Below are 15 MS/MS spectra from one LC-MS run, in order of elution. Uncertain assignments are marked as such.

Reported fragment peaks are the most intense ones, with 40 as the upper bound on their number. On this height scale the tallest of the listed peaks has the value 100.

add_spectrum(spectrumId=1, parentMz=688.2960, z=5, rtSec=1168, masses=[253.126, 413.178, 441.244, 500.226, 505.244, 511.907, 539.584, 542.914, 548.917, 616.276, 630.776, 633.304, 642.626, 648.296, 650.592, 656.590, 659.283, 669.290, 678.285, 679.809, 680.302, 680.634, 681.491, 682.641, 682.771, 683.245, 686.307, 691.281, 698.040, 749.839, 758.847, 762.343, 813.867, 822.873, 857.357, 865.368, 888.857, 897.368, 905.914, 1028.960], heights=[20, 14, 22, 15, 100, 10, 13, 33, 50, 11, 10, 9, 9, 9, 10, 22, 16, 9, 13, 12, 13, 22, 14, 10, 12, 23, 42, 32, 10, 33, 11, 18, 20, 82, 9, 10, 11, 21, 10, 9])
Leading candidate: GNHHHHHHHQVGTQPSNNPM[Dioxidation]NNMEQPGM[Oxidation]GK
Chance of being right: 0.25
Not ruled out: GNHHHHHHHQVGTQPSNNPMNNM[Dioxidation]EQPGM[Oxidation]GK (0.15)
Observed mass: 3436.444 Da
Ions assigned under the best match:
mz,ion
253.126,y5 2+
413.178,internal PSNN
441.244,y5-CH4SO
505.244,y5
548.917,b14 3+
616.276,y6-NH3
633.304,y6
648.296,b17 3+
659.283,y12-CH4SO 2+
679.809,b11 2+
682.771,y12-NH3 2+
686.307,b18 3+
691.281,y12 2+
749.839,b13-H2O 2+
758.847,b13 2+
762.343,y7
813.867,b14-H2O 2+
822.873,b14 2+
865.368,y16-CH4SO 2+
888.857,y16-NH3 2+
897.368,y16 2+
905.914,b16-H2O 2+
1028.960,b18 2+

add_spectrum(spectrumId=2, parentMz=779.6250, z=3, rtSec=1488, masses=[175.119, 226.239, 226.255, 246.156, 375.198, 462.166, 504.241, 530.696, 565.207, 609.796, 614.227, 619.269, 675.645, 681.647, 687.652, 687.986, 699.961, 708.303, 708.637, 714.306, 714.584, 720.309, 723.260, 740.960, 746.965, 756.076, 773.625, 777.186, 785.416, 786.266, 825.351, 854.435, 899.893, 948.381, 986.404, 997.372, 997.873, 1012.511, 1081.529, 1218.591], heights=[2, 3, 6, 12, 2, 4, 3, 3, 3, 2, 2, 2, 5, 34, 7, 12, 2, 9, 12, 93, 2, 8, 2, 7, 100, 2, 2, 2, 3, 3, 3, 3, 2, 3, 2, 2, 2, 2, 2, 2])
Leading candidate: AVLDRTES[Phospho]SAS[Phospho]HHS[Phospho]DEEAR
Chance of being right: 0.65
Not ruled out: AVLDRTESS[Phospho]AS[Phospho]HHS[Phospho]DEEAR (0.30)
Observed mass: 2335.853 Da
Ions assigned under the best match:
mz,ion
175.119,y1
246.156,y2
375.198,y3
462.166,y7 2+
504.241,y4
530.696,y8 2+
565.207,y9-H3PO4 2+
619.269,y5
746.965,p-H3PO4 3+
773.625,p-H2O 3+
785.416,b7
786.266,y6
825.351,y7-H3PO4
854.435,b8-H3PO4
997.372,b17-H3PO4 2+
997.873,b17-H3PO4 2+ isotope
1012.511,b10-H3PO4

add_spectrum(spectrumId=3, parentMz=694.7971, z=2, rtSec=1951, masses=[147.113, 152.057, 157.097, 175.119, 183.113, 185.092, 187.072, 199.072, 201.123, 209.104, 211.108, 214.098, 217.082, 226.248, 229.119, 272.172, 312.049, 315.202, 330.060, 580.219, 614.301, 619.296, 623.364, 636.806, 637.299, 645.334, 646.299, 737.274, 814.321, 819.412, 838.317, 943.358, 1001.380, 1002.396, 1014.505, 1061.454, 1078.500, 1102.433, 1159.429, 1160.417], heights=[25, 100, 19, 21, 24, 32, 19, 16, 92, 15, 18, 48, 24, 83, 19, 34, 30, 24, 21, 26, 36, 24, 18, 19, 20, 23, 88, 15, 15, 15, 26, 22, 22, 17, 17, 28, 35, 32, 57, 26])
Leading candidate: not identified
Observed mass: 1387.580 Da

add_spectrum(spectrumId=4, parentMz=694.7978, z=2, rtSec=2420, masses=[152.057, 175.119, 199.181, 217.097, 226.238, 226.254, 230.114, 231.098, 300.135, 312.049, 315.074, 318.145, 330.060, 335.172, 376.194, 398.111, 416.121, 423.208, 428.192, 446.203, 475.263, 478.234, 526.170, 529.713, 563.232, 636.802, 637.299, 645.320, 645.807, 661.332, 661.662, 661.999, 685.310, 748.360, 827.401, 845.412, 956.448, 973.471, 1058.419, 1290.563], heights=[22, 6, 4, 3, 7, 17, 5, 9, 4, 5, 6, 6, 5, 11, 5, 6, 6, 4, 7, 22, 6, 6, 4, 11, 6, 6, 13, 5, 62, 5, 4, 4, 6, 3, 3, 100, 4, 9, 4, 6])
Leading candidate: S[Phospho]FTQPTGDVSGGR
Chance of being right: 0.99
Not ruled out: none close
Explained intensity: 63%; Observed mass: 1387.581 Da
Ions assigned:
mz,ion
175.119,y1
217.097,b2-H3PO4
230.114,internal TQ
315.074,b2
318.145,b3-H3PO4
376.194,y4
398.111,b3-H2O
416.121,b3
423.208,y9 2+
446.203,b4-H3PO4
475.263,y5
478.234,y10-H2O 2+
526.170,b4-H2O
645.807,p-H3PO4 2+
748.360,y8
827.401,y9-H2O
845.412,y9
956.448,y10-NH3
973.471,y10

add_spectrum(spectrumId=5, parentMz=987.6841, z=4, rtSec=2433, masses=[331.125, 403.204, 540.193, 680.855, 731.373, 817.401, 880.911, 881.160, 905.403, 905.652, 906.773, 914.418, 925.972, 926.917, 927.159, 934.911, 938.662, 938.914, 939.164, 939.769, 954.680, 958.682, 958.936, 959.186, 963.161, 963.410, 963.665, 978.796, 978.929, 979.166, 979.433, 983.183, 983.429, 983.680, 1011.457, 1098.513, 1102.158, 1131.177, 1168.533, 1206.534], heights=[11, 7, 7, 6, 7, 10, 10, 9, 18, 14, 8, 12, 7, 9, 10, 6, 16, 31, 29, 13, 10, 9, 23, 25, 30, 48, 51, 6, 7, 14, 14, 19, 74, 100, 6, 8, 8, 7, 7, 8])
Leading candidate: QDSPESS[Phospho]NATN[Deamidated]GAASPHASAHSATETPNHEHLSVVNSK
Chance of being right: 0.20
Not ruled out: QDSPESSNATNGAAS[Phospho]PHASAHSATETPNHEHLSVVNSK selected as M+1 (0.15)
Observed mass: 3946.707 Da
Ions assigned under the best match:
mz,ion
331.125,b3
540.193,b5-NH3
680.855,y12 2+
731.373,y13 2+
817.401,y23 3+
926.917,y36 4+
983.183,p-H2O 4+
983.429,p-NH3 4+
983.680,p-NH3 4+ isotope
1102.158,y32 3+
1131.177,y33 3+
1168.533,y22-NH3 2+
1206.534,y35 3+

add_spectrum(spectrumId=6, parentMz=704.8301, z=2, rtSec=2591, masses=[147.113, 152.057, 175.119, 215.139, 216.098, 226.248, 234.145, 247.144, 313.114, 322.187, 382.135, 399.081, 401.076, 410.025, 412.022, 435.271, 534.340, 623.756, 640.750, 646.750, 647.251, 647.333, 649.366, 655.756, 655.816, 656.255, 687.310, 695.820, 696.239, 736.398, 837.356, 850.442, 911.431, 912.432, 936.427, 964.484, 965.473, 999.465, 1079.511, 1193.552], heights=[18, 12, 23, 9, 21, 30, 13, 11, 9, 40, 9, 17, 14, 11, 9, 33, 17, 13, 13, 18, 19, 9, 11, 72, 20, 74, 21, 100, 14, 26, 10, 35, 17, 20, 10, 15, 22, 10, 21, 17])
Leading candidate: QSNN[Deamidated]NNSDVIFR
Chance of being right: 0.60
Not ruled out: QSNNN[Deamidated]NSDVIFR (0.35)
Observed mass: 1407.646 Da
Ions assigned under the best match:
mz,ion
175.119,y1
216.098,b2
313.114,b3-NH3
322.187,y2
435.271,y3
534.340,y4
649.366,y5
695.820,p-H2O 2+
736.398,y6
850.442,y7
964.484,y8
1079.511,y9
1193.552,y10

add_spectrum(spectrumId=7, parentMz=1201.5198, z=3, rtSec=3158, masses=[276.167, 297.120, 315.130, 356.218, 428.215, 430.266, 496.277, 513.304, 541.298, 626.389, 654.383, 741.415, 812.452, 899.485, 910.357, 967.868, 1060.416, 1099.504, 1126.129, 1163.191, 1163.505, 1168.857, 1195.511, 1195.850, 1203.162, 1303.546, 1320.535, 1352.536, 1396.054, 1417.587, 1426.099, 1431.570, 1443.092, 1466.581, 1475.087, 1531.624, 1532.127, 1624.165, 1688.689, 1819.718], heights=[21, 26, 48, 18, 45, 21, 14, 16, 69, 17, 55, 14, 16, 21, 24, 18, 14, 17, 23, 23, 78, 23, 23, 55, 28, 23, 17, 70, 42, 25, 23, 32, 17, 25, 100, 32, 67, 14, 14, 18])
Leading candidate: LIEGQISASPASEEAGQN[Deamidated]GHHASS[Phospho]PQAEEM[Oxidation]GETR
Chance of being right: 0.90
Not ruled out: none close
Explained intensity: 91%; Observed mass: 3601.538 Da
Ions assigned:
mz,ion
276.167,y2
297.120,internal EGQ-H2O
315.130,internal EGQ
356.218,b3
428.215,internal IEGQ
513.304,a5
541.298,b5
626.389,a6
654.383,b6
741.415,b7
812.452,b8
899.485,b9
910.357,y16 2+
967.868,y17 2+
1060.416,y19 2+
1099.504,y10-CH4SO
1126.129,y32 3+
1163.505,y10
1168.857,p-H3PO4 3+
1195.511,p-H2O 3+
1195.850,p-NH3 3+
1303.546,y25-H3PO4 2+
1320.535,y25-CH4SO 2+
1352.536,y25 2+
1396.054,y26 2+
1426.099,y28-H3PO4 2+
1431.570,y27 2+
1443.092,y28-CH4SO 2+
1466.581,y28-NH3 2+
1475.087,y28 2+
1531.624,y29 2+
1532.127,y29 2+ isotope
1624.165,y31 2+
1688.689,y32 2+
1819.718,y16

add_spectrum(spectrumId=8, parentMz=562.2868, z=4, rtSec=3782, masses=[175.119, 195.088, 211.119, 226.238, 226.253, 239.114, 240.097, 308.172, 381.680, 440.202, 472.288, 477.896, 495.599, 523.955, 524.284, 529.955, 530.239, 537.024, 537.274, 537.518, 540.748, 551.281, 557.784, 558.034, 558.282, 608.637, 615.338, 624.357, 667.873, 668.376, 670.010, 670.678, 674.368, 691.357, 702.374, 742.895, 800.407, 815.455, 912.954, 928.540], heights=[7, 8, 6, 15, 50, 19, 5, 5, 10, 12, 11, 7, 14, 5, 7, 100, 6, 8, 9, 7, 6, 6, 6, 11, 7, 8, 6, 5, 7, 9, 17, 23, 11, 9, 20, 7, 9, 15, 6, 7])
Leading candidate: THAISHDAGYHQLISHW[Trp->Kynurenin]LR
Chance of being right: 0.85
Not ruled out: none close
Explained intensity: 41%; Observed mass: 2245.118 Da
Ions assigned:
mz,ion
175.119,y1
211.119,a2
239.114,b2
308.172,y4 2+
381.680,b7 2+
440.202,b12 3+
477.896,b13 3+
495.599,y12 3+
537.024,y18 4+
537.274,y18 4+ isotope
557.784,p-H2O 4+
558.034,p-NH3 4+
558.282,p-NH3 4+ isotope
608.637,y15 3+
615.338,y4
670.010,y17 3+
702.374,y5
742.895,y12 2+
800.407,y13 2+
815.455,y6
928.540,y7

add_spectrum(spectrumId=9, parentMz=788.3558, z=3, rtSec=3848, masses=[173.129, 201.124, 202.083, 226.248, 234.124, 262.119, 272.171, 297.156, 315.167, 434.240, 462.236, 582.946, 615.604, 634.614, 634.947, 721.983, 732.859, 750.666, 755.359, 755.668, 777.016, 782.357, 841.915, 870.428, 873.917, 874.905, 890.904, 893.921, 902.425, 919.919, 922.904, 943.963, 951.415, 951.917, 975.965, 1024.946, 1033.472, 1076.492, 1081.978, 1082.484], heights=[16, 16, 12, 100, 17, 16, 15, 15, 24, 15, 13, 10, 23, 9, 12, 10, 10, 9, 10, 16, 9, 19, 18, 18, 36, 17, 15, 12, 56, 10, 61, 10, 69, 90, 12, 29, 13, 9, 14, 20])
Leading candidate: LSNFGPADM[Oxidation]YSVQSSRGPT[Phospho]PR
Chance of being right: 0.35
Not ruled out: LSNFGPADM[Oxidation]YSVQSS[Phospho]RGPTPR (0.20); LSNFGPADM[Oxidation]YSVQS[Phospho]SRGPTPR (0.20); LSNFGPADM[Oxidation]YS[Phospho]VQSSRGPTPR (0.15)
Observed mass: 2362.046 Da
Ions assigned under the best match:
mz,ion
173.129,a2
201.124,b2
202.083,internal SN
234.124,internal NF-CO
262.119,internal NF
272.171,y2
297.156,b3-H2O
315.167,b3
434.240,a4
462.236,b4
782.357,p-H2O 3+
873.917,y16-H3PO4 2+
890.904,y16-CH4SO 2+
902.425,y17-H3PO4 2+
922.904,y16 2+
951.415,y17 2+
951.917,y17 2+ isotope
975.965,y18-H3PO4 2+
1024.946,y18 2+
1076.492,y20-H3PO4 2+
1081.978,y19 2+
1082.484,y19 2+ isotope

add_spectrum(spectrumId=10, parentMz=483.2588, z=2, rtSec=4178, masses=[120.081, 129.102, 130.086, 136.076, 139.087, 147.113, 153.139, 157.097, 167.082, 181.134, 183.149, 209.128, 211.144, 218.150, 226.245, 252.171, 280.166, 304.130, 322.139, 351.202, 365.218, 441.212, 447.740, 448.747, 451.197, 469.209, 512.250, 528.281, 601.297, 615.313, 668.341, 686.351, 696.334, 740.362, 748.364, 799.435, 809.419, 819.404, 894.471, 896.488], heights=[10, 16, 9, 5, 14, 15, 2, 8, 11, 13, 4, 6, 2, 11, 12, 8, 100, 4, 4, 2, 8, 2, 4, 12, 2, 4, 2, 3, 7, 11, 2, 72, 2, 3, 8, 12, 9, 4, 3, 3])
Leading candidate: S[Dehydrated]PLASYFAK
Chance of being right: 0.90
Not ruled out: none close
Explained intensity: 84%; Observed mass: 964.503 Da
Ions assigned:
mz,ion
120.081,imm F
129.102,y1-H2O
130.086,y1-NH3
136.076,imm Y
139.087,a2
147.113,y1
167.082,b2
183.149,internal PL-CO
211.144,internal PL
218.150,y2
252.171,a3
280.166,b3
304.130,internal ASY-H2O
322.139,internal ASY
351.202,b4
365.218,y3
448.747,y8 2+
469.209,internal ASYF
528.281,y4
601.297,b6
615.313,y5
668.341,y6-H2O
686.351,y6
748.364,b7
799.435,y7
819.404,b8
896.488,y8

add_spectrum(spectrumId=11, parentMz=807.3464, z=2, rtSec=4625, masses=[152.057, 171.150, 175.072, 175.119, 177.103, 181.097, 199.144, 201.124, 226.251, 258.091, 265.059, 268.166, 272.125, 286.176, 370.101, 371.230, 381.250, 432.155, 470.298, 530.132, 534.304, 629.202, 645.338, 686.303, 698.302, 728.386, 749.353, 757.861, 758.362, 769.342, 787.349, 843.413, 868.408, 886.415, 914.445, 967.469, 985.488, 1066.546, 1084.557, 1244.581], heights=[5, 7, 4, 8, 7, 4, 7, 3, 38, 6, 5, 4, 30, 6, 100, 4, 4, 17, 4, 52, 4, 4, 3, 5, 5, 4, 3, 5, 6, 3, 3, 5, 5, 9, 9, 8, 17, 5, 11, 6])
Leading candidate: VVSLAEEDAAVC[Carbamidomethyl]PS[Phospho]S
Chance of being right: 0.80
Not ruled out: VVSLAEEDAAVC[Carbamidomethyl]PSS[Phospho] (0.15)
Observed mass: 1612.678 Da
Ions assigned under the best match:
mz,ion
171.150,a2
175.072,y2-H3PO4
199.144,b2
201.124,internal SL
258.091,internal C[Carbamidomethyl]P
265.059,internal PS[Phospho]
268.166,b3-H2O
272.125,y3-H3PO4
286.176,b3
370.101,y3
371.230,internal VSLA
381.250,b4-H2O
432.155,y4-H3PO4
470.298,b5
530.132,y4
629.202,y5
728.386,b7
758.362,p-H3PO4 2+
843.413,b8
914.445,b9
967.469,b10-H2O
985.488,b10
1066.546,b11-H2O
1084.557,b11
1244.581,b12

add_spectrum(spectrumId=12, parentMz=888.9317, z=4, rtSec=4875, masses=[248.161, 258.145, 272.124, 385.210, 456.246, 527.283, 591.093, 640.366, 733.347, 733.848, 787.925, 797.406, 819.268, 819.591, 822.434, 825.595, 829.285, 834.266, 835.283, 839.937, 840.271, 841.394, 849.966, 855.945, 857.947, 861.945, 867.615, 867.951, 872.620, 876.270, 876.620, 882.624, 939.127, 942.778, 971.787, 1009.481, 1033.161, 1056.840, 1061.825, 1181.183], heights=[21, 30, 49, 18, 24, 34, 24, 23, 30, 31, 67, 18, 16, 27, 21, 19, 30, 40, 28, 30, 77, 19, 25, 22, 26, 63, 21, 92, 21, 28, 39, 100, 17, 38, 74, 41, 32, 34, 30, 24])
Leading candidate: AEALAALSSAFNSSSSSTKS[Phospho]PPPPRPVGTSQASQR selected as M+1
Chance of being right: 0.50
Not ruled out: none close
Observed mass: 3551.698 Da (M+1 peak)
Ions assigned:
mz,ion
272.124,b3
385.210,b4
456.246,b5
527.283,b6
640.366,b7
787.925,y15 2+
822.434,y16-H3PO4 2+

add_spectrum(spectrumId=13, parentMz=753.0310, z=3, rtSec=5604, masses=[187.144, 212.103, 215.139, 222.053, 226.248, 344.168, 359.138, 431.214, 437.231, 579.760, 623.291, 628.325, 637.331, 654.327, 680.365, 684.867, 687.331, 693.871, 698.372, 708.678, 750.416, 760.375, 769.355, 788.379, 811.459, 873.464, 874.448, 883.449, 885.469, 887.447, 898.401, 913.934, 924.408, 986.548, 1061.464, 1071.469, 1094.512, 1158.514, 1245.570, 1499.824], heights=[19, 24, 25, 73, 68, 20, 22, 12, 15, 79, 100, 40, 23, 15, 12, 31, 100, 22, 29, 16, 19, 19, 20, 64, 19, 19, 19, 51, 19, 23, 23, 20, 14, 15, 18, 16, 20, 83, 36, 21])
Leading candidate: LTESPGLINSSPYEDGW[Trp->Kynurenin]M[Oxidation]IK
Chance of being right: 0.85
Not ruled out: none close
Explained intensity: 31%; Observed mass: 2256.071 Da
Ions assigned:
mz,ion
187.144,a2
215.139,b2
431.214,b4
579.760,y9 2+
654.327,y5
680.365,b7-H2O
698.372,b7
769.355,y6
811.459,b8
898.401,y7
913.934,y16 2+
1061.464,y8
1094.512,y9-CH4SO
1158.514,y9

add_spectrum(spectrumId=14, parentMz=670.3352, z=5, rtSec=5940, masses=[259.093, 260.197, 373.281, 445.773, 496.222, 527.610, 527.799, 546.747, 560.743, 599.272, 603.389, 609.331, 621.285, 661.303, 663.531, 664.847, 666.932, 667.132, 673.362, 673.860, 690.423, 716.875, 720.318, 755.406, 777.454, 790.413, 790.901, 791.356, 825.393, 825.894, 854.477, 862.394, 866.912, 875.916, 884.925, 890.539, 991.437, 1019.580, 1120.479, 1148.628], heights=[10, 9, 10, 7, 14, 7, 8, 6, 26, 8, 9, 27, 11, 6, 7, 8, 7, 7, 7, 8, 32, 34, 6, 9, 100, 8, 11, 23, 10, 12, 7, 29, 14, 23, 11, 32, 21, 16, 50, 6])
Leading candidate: FSVN[Deamidated]GKPIYHFMGTSTFSQYTVVHDVSVAK
Chance of being right: 0.45
Not ruled out: none close
Observed mass: 3346.640 Da
Ions assigned:
mz,ion
527.799,y10 2+
609.331,y11 2+
664.847,y12-NH3 2+
666.932,p-NH3 5+
667.132,p-NH3 5+ isotope
673.362,y12 2+
673.860,y12 2+ isotope
716.875,y13 2+
755.406,y7
790.413,y14 2+
825.393,b15-H2O 2+
825.894,b15-NH3 2+
854.477,y8
875.916,b16-H2O 2+
884.925,b16 2+

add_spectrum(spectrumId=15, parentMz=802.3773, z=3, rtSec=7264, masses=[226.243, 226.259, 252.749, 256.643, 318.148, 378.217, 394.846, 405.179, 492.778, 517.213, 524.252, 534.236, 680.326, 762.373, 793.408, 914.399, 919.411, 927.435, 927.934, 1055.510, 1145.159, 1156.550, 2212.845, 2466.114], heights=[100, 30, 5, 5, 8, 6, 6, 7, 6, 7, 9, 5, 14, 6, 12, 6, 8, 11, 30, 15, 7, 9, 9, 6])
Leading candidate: GLM[Oxidation]SFPLDGNNSTDFIEDW[Trp->Kynurenin]VK
Chance of being right: 0.35
Not ruled out: none close
Observed mass: 2404.110 Da
Ions assigned:
mz,ion
318.148,b3
405.179,b4
534.236,b5-H2O
680.326,y5
762.373,b7
793.408,y6
927.435,y16 2+
1055.510,y8
1156.550,y9

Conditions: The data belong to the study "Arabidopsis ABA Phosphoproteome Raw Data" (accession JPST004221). Source organism: Arabidopsis thaliana. Experimental condition: strain: Col-0; genotype: wild type; material: shoot; treatment: abscisic acid (ABA); dose: 50 µM; time: 90 min; extract: phosphopeptide enrichment (HAMMOC). The protein sample was treated with trypsin for digestion. These are HCD spectra acquired on Q Exactive.